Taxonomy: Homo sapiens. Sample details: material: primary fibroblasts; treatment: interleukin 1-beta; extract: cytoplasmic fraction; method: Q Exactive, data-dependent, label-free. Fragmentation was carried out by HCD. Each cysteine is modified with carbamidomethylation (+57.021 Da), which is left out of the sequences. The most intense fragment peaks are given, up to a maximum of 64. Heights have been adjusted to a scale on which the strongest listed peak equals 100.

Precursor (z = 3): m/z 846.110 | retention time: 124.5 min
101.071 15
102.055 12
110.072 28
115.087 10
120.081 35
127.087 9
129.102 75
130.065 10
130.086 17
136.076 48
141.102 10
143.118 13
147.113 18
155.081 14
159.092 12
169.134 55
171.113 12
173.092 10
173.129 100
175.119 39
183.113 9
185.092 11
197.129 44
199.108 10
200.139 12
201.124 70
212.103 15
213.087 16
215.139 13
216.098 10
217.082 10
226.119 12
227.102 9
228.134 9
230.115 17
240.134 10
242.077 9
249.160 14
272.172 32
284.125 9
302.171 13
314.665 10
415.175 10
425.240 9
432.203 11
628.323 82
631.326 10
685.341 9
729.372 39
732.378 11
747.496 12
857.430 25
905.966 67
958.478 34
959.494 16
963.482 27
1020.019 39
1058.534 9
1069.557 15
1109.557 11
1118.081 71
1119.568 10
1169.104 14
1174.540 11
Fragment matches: 101.071 -> Imm-Q, 102.055 -> Imm-E, 127.087 -> int. GP-CO, 155.081 -> int. GP, 169.134 -> int. PV-CO, 171.113 -> int. TP-CO, 173.129 -> a2, 175.119 -> y1, 183.113 -> b2-H2O, 197.129 -> int. PV, 199.108 -> int. TP, 201.124 -> b2, 212.103 -> int. TQ-H2O, 215.139 -> int. LT, 227.102 -> int. PE, 230.115 -> int. TQ, 272.172 -> y2, 284.125 -> int. GPE, 302.171 -> b3, 314.665 -> y5^2, 415.175 -> y3-NH3, 425.240 -> int. PVLD, 432.203 -> y3, 628.323 -> y5, 729.372 -> y6, 857.430 -> y7, 905.966 -> y17^2, 958.478 -> y8, 963.482 -> y18^2, 1020.019 -> y19^2, 1069.557 -> y20^2, 1118.081 -> y21^2
Interpretation: SLTPVLDGVRGPEASVTQTPVCPR
How sure: 99%
Not ruled out: none
Modifications: only the fixed ones
Calculated monoisotopic mass: 2535.3115 Da
Matched intensity: 65%
Bonds covered: 13 of 23
Species: Homo sapiens
Observed mass: 2535.308 Da
Stretches of unproven order: S1-L2, G8-V16, P20-V21